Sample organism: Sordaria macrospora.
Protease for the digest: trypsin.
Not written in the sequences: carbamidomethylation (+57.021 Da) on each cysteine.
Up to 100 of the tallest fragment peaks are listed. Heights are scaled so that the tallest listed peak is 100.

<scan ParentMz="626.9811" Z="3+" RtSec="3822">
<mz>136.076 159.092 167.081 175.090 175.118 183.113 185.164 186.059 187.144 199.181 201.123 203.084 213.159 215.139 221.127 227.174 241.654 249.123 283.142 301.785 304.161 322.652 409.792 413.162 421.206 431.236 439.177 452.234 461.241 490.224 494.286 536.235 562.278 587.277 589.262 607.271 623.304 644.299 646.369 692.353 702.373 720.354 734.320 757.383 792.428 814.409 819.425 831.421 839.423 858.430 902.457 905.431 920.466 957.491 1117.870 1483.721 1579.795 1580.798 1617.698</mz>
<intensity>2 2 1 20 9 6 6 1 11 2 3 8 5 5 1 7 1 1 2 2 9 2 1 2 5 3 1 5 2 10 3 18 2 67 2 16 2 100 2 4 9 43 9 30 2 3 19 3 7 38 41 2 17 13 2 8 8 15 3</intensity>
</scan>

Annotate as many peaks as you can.
175.118: y1, 304.161: y2, 490.224: y4, 587.277: y5, 644.299: y6, 322.652: y6 2+, 757.383: y7, 858.430: y8, 957.491: y9, 1579.795: y15, 203.084: b2, 421.206: y8-NH3 2+, 175.090: a2, 183.113: VT-H2O internal, 185.164: LV-CO internal, 187.144: TL-CO internal, 201.123: VT internal, 213.159: LV internal, 215.139: TL internal, 536.235: PPPED internal, 607.271: PPPEDA internal, 623.304: PPEDAL internal, 1580.798: y15 iso1

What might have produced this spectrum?
- AMPPPEDALVTLGPGEER | firm, 99%

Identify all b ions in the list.
b2.